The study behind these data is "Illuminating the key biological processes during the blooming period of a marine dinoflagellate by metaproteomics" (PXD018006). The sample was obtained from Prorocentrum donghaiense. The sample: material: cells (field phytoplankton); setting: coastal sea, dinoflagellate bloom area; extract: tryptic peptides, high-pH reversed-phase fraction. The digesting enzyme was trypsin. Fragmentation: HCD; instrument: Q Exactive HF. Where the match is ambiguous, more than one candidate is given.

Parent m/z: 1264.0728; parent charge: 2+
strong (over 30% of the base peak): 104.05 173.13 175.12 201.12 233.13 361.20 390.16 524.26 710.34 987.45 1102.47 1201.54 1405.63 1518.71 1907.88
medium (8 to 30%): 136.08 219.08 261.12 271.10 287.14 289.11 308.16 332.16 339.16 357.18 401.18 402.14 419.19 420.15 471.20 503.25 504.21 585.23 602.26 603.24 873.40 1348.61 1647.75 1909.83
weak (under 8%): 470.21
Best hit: SLMSSNPYELGFVDNYWYWR (near certain, 99%)
Modified residues: none | Share of listed intensity explained: 91% | Bond coverage: 16 of 19 | Observed mass: 2526.131 Da | Residues the ladder does not order: S1-L2, S5-N6, P7-Y8
Fragment annotation:
175.12,y1
361.20,y2
524.26,y3
710.34,y4
873.40,y5
987.45,y6
1102.47,y7
1201.54,y8
1348.61,y9
1405.63,y10
1518.71,y11
1647.75,y12
1907.88,y14
201.12,b2
332.16,b3
419.19,b4
401.18,b4-H2O
602.26,b6-H2O
603.24,b6-NH3
173.13,a2
219.08,internal-MS
233.13,internal-PY-CO
261.12,internal-PY
271.10,internal-SSN-H2O
289.11,internal-SSN
390.16,internal-PYE
420.15,internal-MSSN
503.25,internal-PYEL
504.21,internal-NPYE
104.05,M immonium
136.08,Y immonium